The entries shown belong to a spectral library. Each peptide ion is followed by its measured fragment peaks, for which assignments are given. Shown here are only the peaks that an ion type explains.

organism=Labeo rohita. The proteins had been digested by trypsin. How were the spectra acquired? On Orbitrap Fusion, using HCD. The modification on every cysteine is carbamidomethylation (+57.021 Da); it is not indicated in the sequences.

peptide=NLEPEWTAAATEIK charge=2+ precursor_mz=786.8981
102.054 0.11 immonium E
129.101 0.12 y1-H2O
147.111 0.11 y1
159.091 0.16 immonium W
199.106 0.08 int(EP-CO)
200.138 0.57 a2
211.106 0.26 b2-NH3
227.101 0.15 int(EP)
228.133 0.82 b2
340.151 0.09 b3-NH3
357.175 0.44 b3
561.323 0.08 y5
608.811 0.22 y11(2+)
632.357 0.20 y6
703.395 0.13 y7
804.442 0.17 y8
990.518 0.21 y9
1119.564 0.10 y10
1216.614 1.00 y11
1327.635 0.09 y12-H2O
ID confidence: almost certain

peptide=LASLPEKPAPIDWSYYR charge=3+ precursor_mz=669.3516
136.074 0.19 immonium Y
157.132 0.40 a2
159.090 0.11 immonium W
173.127 0.24 int(SL-CO)
185.127 0.42 b2
199.106 0.15 int(PE-CO)
201.121 0.20 int(SL)
227.101 0.38 int(PE)
254.148 0.45 b3-H2O
272.158 0.36 b3
355.195 0.55 int(PEK)
367.229 0.13 b4-H2O
523.284 0.16 int(PEKPA)
588.273 0.18 y4
698.350 0.14 y11(2+)
698.855 0.16 y11(2+) 13C
774.350 0.38 y5
811.398 0.37 y13(2+)
811.899 0.50 y13(2+) 13C
889.377 0.30 y6
911.451 0.12 y15(2+)
1099.510 0.28 y8
1267.600 1.00 y10
ID confidence: almost certain

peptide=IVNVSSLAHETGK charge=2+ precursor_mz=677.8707
129.101 0.24 y1-H2O
147.111 0.14 y1
185.163 0.71 a2
186.122 0.28 y2-H2O
213.158 0.45 b2
214.117 0.25 int(VN)
305.178 0.14 y3
327.200 0.63 b3
571.273 0.14 y5
571.796 0.15 y11(2+)
621.321 0.11 y12(2+)
625.294 0.17 y6-NH3
642.317 0.18 y6
842.428 0.34 y8
911.448 0.15 y9-H2O
929.459 1.00 y9
1028.516 0.24 y10
1125.553 0.17 y11-NH3
1142.564 0.62 y11
ID confidence: almost certain

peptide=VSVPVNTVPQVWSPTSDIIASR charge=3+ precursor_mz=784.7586
159.090 0.46 immonium W
175.117 0.08 y1
187.106 0.07 b2
226.117 0.34 int(PQ)
268.163 0.16 b3-H2O
311.169 0.11 int(PVN)
325.185 0.20 int(VPQ)
412.215 0.12 int(PVNT)
446.270 0.07 y4
480.258 0.33 y9(2+)
559.352 0.12 y5
598.297 0.08 int(PQVWS)
674.375 0.07 y6
679.369 0.12 b7-H2O
697.381 0.08 b7
761.411 0.19 y7
778.439 0.17 b8-H2O
778.903 0.08 y14(2+)
779.423 0.13 b8-NH3
796.446 0.07 b8
862.455 0.16 y8
959.507 1.00 y9
1021.551 0.10 b10
1046.537 0.59 y10
1232.615 0.36 y11
1556.791 0.11 y14
ID confidence: almost certain